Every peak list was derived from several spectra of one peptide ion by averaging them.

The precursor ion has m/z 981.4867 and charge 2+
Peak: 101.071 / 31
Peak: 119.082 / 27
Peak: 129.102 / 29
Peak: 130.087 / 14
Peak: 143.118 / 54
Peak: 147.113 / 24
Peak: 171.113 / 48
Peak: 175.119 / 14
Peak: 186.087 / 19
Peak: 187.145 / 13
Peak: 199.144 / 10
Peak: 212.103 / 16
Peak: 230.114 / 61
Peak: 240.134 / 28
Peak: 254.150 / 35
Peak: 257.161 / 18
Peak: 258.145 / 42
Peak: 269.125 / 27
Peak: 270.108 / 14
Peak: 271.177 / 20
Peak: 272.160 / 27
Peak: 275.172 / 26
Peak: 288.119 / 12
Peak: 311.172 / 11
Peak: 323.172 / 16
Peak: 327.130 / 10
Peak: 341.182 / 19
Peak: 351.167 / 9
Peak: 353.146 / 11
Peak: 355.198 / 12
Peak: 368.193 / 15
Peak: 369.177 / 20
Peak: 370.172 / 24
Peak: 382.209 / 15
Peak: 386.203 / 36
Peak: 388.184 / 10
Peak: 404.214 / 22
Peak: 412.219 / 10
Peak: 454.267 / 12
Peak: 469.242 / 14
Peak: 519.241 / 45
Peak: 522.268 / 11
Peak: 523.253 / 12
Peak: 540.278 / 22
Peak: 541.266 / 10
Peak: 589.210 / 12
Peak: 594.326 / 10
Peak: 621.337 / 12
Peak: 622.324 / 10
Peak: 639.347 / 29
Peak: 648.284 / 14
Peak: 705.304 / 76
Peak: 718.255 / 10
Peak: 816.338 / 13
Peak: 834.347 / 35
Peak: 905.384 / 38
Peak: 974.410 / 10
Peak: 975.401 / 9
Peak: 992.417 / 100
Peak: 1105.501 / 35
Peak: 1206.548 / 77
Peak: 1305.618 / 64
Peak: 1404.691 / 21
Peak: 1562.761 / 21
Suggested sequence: GLTQGTVVTISAEGEDEQK
Confidence: almost certain
Other possibilities: none close
Calculated monoisotopic mass: 1960.9589 Da
Matched intensity: 75%
Protein: Phosphocarrier protein HPr (ptsH, P0AA04)
Order not shown by the fragments: G1-L2, G5-T6
Ion assignments: Q immonium 101.071, y1-H2O+ 129.102, y1-NH3+ 130.087, a2+ 143.118, y1+ 147.113, b2+ 171.113, internal QG 186.087, internal VV 199.144, internal TQ-H2O 212.103, internal TQ 230.114, b3-H2O+ 254.150, y2-H2O+ 257.161, y2-NH3+ 258.145, internal SAE-H2O 270.108, b3+ 272.160, y2+ 275.172, internal SAE 288.119, b4-H2O+ 382.209, y3-H2O+ 386.203, internal TQGT 388.184, y3+ 404.214, y4+ 519.241, b6-H2O+ 540.278, b6-NH3+ 541.266, b7-H2O+ 639.347, y5+ 648.284, y6+ 705.304, y7-H2O+ 816.338, y7+ 834.347, y8+ 905.384, y9-H2O+ 974.410, y9-H2O+ 13C 975.401, y9+ 992.417, y10+ 1105.501, y11+ 1206.548, y12+ 1305.618, y13+ 1404.691, y15+ 1562.761

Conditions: Species: Escherichia coli. How were the ions fragmented? By HCD.